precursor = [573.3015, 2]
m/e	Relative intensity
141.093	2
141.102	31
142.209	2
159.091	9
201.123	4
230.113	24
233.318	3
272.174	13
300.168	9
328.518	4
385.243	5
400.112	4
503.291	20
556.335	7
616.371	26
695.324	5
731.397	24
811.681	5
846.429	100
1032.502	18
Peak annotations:
846.429  y7
616.371  y5
731.397  y6
503.291  y4
1032.502  y8
272.174  a2
159.091  immonium W
300.168  b2
Putative peptide: IWDDIITNR, 99%
Modified residues: none
Formula: C51H80N14O16
Monoisotopic mass: 1144.5877 Da
Error: +0.7 ppm
Explained intensity: 70%
Bonds covered: 5 of 8
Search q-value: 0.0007
Protein's organism: Homo sapiens
Neutral mass: 1144.588 Da
Residues whose order the peaks leave open: I6-R9

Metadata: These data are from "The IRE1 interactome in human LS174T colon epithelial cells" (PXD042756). Source species: Homo sapiens. Sample conditions: strain: LS174T; material: colon epithelial cell line. Protein cleavage by trypsin. Which instrument? Q Exactive. Fragment m/z values are singly charged equivalents where a charge could be assigned, and as recorded otherwise.